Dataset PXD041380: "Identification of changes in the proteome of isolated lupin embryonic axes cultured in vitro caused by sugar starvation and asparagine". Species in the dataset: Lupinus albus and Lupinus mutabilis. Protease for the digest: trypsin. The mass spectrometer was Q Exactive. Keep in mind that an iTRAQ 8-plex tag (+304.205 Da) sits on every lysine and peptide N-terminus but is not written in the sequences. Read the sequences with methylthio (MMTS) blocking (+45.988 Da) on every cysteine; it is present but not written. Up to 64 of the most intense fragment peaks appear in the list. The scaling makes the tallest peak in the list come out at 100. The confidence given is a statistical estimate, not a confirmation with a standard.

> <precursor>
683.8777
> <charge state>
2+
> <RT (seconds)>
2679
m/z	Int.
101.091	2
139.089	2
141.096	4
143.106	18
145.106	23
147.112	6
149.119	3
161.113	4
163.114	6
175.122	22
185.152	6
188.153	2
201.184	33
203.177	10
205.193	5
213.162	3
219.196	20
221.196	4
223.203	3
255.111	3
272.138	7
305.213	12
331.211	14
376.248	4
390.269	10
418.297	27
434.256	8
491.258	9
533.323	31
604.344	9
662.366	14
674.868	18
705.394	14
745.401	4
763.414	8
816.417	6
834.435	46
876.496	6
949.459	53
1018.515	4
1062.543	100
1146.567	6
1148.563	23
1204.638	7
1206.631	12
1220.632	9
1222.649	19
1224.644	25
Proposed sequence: unassigned